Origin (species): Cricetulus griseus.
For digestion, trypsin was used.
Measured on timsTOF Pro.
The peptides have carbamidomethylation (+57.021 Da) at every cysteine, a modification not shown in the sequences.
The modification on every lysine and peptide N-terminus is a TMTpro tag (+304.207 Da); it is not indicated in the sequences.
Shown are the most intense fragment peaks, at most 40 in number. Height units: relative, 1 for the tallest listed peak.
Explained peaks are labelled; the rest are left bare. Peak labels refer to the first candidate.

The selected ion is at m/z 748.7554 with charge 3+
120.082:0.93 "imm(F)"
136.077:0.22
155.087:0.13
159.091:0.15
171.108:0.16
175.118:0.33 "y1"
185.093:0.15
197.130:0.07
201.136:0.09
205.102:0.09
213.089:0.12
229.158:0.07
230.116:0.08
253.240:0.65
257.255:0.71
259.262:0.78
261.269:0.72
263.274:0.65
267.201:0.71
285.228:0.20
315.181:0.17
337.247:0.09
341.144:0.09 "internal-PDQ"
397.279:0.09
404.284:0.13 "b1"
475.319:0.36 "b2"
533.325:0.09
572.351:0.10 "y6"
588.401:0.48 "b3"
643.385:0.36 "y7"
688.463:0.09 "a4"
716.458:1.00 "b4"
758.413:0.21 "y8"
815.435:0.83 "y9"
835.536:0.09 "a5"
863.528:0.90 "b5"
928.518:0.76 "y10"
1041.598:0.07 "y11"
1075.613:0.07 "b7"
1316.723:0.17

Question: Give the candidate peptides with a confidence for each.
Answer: VALQFPDQLLGDAGAVAVR
Probability correct: 0.99

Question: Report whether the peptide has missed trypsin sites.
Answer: No.

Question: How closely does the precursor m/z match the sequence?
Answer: Since the calculated m/z is 748.7606, the error works out to -6.9 ppm.

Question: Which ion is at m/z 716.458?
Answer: Identity of m/z 716.458: b4 - the first 4 residues (VALQ), charge 1+.